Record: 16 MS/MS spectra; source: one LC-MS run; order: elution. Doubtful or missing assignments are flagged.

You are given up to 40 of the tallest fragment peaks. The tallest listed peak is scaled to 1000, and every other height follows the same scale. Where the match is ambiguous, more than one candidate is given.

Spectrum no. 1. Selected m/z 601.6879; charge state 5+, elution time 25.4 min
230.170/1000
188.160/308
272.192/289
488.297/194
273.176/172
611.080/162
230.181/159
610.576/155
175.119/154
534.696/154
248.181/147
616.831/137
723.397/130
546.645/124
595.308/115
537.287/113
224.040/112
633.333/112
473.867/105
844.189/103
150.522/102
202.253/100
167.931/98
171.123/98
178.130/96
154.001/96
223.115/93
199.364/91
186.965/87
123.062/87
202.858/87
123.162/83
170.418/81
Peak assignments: none
Peptide call: unidentified

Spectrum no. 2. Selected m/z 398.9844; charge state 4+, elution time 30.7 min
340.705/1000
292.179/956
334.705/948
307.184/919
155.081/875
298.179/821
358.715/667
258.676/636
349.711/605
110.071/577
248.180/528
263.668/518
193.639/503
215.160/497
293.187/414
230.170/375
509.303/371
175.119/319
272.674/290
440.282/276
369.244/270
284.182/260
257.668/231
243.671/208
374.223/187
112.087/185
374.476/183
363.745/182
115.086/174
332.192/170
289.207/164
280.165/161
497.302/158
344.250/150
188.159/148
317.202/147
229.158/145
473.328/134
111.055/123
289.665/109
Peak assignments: none
Peptide call: not identified

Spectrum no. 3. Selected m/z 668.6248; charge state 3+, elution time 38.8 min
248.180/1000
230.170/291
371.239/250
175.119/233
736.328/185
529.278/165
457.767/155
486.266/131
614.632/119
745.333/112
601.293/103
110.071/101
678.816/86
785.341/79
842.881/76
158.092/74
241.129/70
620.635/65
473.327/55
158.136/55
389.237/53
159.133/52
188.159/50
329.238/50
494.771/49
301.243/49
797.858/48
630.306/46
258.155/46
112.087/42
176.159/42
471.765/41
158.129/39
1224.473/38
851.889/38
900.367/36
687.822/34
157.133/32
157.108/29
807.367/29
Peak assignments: none
Peptide call: unidentified

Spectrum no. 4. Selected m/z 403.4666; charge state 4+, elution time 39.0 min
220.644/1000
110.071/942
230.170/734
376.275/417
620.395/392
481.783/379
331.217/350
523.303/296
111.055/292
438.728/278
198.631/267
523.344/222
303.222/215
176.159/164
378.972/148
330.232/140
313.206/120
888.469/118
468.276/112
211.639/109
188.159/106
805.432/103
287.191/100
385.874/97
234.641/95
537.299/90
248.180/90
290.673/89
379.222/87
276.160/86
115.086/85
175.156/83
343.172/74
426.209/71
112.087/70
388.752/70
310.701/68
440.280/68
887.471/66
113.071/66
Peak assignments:
376.275,y1
523.344,y2
620.395,y3
310.701,y3²⁺
388.752,y4²⁺
481.783,y6²⁺
331.217,b1
468.276,b2
234.641,b2²⁺
523.303,y7-H3PO4²⁺
276.160,b3-H3PO4²⁺
303.222,a1
440.280,a2
378.972,p-H3PO4⁴⁺
343.172,internal GER
110.071,imm(H)
112.087,imm(R-NH3)
230.170,intact tag
379.222,p-H3PO4⁴⁺ iso1
Peptide call: (tmt)-THT(ph)GERPFK(tmt) (80%); alternatively (tmt)-THS(ph)AERPFK(tmt) (15%)

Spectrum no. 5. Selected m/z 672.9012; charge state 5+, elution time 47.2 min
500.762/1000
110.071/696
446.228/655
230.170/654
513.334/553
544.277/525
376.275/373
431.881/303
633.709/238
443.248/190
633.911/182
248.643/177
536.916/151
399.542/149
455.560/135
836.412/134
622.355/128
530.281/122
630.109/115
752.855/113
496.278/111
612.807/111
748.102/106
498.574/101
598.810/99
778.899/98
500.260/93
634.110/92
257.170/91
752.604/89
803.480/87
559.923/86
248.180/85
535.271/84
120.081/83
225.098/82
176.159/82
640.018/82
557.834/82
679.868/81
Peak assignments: none
Peptide call: no confident match

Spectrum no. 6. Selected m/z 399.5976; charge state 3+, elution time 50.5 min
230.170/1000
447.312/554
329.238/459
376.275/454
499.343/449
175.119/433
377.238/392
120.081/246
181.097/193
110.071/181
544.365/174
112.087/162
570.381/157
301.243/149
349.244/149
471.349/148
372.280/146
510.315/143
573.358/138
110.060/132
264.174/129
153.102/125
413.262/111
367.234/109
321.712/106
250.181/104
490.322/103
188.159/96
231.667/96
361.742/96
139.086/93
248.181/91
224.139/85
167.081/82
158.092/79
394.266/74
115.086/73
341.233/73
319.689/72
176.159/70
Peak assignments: none
Peptide call: not identified

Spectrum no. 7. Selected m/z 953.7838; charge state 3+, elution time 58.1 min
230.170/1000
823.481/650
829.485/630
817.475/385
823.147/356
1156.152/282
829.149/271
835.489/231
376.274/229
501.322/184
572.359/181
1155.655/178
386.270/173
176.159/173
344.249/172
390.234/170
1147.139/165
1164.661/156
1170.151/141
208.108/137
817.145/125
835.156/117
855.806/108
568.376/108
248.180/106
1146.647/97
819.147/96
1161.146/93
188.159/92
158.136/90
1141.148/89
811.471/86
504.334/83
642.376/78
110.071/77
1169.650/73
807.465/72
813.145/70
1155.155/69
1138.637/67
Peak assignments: none
Peptide call: no peptide assigned

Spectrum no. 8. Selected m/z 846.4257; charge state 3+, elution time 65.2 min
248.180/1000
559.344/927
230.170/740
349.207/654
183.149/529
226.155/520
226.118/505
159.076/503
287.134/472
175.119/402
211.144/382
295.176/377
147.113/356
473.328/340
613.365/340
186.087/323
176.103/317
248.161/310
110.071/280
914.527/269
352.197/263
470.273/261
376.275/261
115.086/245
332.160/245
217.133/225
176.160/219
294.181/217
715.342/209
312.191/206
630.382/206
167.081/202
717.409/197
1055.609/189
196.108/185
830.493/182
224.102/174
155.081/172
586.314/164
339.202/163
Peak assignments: none
Peptide call: none found

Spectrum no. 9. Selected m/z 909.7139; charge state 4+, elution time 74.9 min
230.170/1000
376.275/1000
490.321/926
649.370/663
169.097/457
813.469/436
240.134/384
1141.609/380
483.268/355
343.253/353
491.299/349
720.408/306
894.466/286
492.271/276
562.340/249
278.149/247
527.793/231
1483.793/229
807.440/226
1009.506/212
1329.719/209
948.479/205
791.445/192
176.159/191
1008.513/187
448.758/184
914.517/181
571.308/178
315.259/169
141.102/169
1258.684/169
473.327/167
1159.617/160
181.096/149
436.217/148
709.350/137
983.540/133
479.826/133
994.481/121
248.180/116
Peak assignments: none
Peptide call: unknown

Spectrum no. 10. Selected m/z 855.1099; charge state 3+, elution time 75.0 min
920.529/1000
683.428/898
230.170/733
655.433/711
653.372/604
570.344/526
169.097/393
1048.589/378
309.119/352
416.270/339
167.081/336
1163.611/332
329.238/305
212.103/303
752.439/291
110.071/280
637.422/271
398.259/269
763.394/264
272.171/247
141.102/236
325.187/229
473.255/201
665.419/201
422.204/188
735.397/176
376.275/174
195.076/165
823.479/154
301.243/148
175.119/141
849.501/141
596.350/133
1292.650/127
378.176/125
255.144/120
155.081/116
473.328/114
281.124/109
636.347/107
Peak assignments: none
Peptide call: unknown

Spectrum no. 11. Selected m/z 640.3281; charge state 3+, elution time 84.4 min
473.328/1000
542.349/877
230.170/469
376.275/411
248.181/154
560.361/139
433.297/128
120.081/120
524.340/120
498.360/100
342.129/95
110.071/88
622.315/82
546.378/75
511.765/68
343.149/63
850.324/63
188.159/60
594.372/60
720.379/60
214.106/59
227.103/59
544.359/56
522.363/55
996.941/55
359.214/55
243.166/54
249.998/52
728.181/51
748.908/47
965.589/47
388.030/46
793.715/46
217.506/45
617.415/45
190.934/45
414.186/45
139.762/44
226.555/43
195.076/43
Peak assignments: none
Peptide call: unidentified

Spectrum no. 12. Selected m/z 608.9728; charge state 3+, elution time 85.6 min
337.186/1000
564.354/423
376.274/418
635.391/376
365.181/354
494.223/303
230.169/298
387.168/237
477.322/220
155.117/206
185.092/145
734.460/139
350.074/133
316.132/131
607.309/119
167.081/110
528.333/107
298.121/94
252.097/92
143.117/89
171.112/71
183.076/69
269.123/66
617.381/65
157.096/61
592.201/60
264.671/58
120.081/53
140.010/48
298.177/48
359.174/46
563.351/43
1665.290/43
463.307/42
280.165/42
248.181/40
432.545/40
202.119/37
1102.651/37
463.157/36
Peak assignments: none
Peptide call: no confident match

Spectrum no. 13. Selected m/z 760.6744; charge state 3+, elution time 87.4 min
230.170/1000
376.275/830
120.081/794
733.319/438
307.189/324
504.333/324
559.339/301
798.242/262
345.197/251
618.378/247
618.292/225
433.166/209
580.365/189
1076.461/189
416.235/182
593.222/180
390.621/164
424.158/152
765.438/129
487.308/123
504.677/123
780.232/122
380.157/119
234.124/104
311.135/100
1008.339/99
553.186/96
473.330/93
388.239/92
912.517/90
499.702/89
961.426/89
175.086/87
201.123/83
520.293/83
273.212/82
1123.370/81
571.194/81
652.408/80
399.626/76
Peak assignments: none
Peptide call: unknown

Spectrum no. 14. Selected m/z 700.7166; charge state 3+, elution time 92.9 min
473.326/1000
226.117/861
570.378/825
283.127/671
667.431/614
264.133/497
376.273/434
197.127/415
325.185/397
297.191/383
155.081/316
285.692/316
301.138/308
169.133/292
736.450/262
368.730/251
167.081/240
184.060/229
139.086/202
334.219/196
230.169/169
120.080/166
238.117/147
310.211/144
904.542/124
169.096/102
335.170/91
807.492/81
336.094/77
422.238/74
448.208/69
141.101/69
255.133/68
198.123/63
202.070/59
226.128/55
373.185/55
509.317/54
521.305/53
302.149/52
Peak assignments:
376.273,y1
473.326,y2
570.378,y3
285.692,y3²⁺
667.431,y4
334.219,y4²⁺
230.169,intact tag
Peptide call: (tmt)-QNIS(ph)LWPREPPPK(tmt) (40%); alternatively another sequence or form (60%)

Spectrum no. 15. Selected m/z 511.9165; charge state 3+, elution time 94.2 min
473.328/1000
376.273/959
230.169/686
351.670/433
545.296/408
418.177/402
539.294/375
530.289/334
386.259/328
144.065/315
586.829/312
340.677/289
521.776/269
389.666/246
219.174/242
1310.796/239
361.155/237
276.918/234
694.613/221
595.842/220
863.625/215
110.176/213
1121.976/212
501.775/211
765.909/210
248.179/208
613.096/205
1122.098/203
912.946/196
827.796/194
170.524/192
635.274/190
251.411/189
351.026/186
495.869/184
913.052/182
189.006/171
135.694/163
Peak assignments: none
Peptide call: no confident match

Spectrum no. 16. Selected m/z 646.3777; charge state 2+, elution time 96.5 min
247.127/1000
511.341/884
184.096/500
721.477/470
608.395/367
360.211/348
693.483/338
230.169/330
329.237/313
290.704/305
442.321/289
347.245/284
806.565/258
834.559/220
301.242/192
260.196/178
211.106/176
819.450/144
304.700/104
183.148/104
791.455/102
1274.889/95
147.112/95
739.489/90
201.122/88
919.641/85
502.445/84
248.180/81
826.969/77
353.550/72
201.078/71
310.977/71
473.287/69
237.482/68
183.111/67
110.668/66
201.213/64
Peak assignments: none
Peptide call: unknown

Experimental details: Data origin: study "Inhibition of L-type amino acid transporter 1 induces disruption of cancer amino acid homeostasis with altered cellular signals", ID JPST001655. Sample from Homo sapiens. Experimental condition: material: biliary tract cancer cells; strain: KKU-213; time: 30 min; extract: Fe(III)-IMAC phosphopeptide enrichment. Peptides were generated by digestion with trypsin. Run on Q Exactive.